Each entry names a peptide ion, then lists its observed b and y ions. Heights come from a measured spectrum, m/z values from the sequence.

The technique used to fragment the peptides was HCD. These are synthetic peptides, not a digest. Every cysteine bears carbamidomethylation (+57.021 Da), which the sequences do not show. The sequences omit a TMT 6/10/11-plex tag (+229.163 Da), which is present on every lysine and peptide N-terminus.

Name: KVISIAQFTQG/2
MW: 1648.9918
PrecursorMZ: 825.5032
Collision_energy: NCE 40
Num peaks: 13
204.098 13 y2
305.146 8 y3
500.352 79 b5(2+)
535.871 100 b6(2+)
587.428 42 b1
599.900 76 b7(2+)
673.434 4 b8(2+)
686.497 29 b2
799.581 22 b3
886.613 34 b4
999.697 17 b5
1070.734 25 b6
1198.792 12 b7

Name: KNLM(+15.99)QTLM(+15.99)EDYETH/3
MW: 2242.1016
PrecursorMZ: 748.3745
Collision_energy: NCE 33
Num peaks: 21
156.077 100 y1
257.124 35 y2
294.218 2 b1(2+)
351.239 5 b2(2+)
386.167 4 y3
407.781 6 b3(2+)
481.299 5 b4(2+)
545.328 7 b5(2+)
549.230 5 y4
587.428 5 b1
595.852 18 b6(2+)
652.394 15 b7(2+)
664.257 3 y5
701.471 4 b2
725.912 5 b8(2+)
790.433 2 b9(2+)
793.300 2 y6
814.555 3 b3
847.947 10 b10(2+)
929.478 3 b11(2+)
993.999 3 b12(2+)

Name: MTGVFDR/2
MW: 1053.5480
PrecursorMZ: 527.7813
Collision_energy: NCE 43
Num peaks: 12
175.119 100 y1
290.146 4 y2
361.211 16 b1
437.214 4 y3
462.258 9 b2
519.280 52 b3
536.283 2 y4
593.304 6 y5
618.348 37 b4
694.352 11 y6
765.417 5 b5
880.444 12 b6

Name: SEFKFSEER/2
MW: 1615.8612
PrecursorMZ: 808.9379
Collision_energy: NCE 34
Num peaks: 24
175.119 68 y1
304.162 100 y2
317.202 11 b1
433.204 4 y3
446.245 21 b2
475.789 5 b4(2+)
512.785 4 y6(2+)
520.236 10 y4
549.323 5 b5(2+)
586.319 23 y7(2+)
592.839 6 b6(2+)
593.313 8 b3
650.840 8 y8(2+)
657.361 12 b7(2+)
667.305 13 y5
721.882 32 b8(2+)
950.571 8 b4
1024.562 7 y6
1097.640 5 b5
1171.631 10 y7
1184.672 3 b6
1300.673 6 y8
1313.714 26 b7
1442.757 26 b8

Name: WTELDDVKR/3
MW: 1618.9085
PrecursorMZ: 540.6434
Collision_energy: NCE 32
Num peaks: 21
175.119 24 y1
266.692 3 y2(2+)
316.226 100 y3(2+)
373.740 97 y4(2+)
416.250 11 b1
431.253 3 y5(2+)
487.795 26 y6(2+)
517.297 8 b2
552.317 2 y7(2+)
602.840 14 y8(2+)
631.445 2 y3
646.340 31 b3
723.406 26 b8(2+)
746.472 1 y4
759.424 7 b4
861.499 2 y5
874.451 37 b5
974.583 1 y6
989.478 38 b6
1088.546 2 b7
1204.673 3 y8

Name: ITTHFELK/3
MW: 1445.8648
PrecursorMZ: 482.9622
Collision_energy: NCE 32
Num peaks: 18
341.708 92 b4(2+)
343.254 7 b1
376.276 57 y1
383.239 3 y4(2+)
415.242 26 b5(2+)
444.302 14 b2
451.768 10 y5(2+)
479.763 52 b6(2+)
489.360 95 y2
536.305 6 b7(2+)
545.350 93 b3
552.816 3 y7(2+)
618.402 100 y3
682.409 48 b4
765.471 70 y4
829.477 2 b5
902.530 2 y5
958.520 2 b6

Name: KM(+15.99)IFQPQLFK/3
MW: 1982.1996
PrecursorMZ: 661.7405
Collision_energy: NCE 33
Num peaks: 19
367.735 4 b2(2+)
376.276 23 y1
424.277 10 b3(2+)
431.273 42 y5(2+)
497.812 29 b4(2+)
523.344 42 y2
561.841 100 b5(2+)
587.428 2 b1
610.367 2 b6(2+)
636.428 42 y3
674.397 21 b7(2+)
730.939 6 b8(2+)
764.487 8 y4
804.473 2 b9(2+)
861.540 60 y5
989.598 2 y6
994.616 4 b4
1122.675 6 b5
1136.667 2 y7

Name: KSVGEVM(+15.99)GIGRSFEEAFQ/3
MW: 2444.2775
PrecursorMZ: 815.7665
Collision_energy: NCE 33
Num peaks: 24
147.076 100 y1
294.145 61 y2
294.218 6 b1(2+)
337.734 6 b2(2+)
365.182 4 y3
387.268 16 b3(2+)
415.779 5 b4(2+)
480.300 44 b5(2+)
494.225 2 y4
529.834 28 b6(2+)
587.428 5 b1
603.352 12 b7(2+)
631.863 7 b8(2+)
688.405 5 b9(2+)
830.550 1 b4
959.593 6 b5
976.537 3 b14(2+)
1041.059 14 b15(2+)
1058.661 8 b6
1070.490 4 y9
1076.577 18 b16(2+)
1183.574 1 y10
1240.596 5 y11
1387.631 2 y12

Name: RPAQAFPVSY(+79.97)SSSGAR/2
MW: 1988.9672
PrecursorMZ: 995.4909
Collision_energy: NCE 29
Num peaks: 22
175.119 26 y1
246.156 4 y2
303.178 9 y3
386.271 100 b1
390.210 7 y4
477.242 6 y5
483.324 1 b2
554.361 8 b3
564.274 4 y6
682.420 10 b4
753.457 12 b5
807.303 2 y7
872.917 1 b14(2+)
894.335 8 y8
900.525 30 b6
908.435 10 b15(2+)
1090.456 22 y10
1096.646 5 b8
1183.678 2 b9
1237.525 6 y11
1308.562 3 y12
1604.710 12 y15

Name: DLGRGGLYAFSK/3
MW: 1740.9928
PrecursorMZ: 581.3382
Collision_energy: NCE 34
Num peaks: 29
305.692 4 y3(2+)
336.206 20 b4(2+)
345.197 45 b1
364.716 4 b5(2+)
376.276 39 y1
393.227 9 b6(2+)
449.769 14 b7(2+)
458.281 14 b2
463.308 97 y2
515.303 12 b3
531.301 31 b8(2+)
566.819 28 b9(2+)
610.376 88 y3
640.353 21 b10(2+)
642.867 8 y10(2+)
671.404 4 b4
681.413 78 y4
683.869 13 b11(2+)
699.409 100 y11(2+)
785.447 20 b6
844.477 38 y5
898.531 7 b7
957.561 5 y6
1014.582 6 y7
1061.594 8 b8
1071.604 17 y8
1132.631 12 b9
1279.700 6 b10
1366.732 4 b11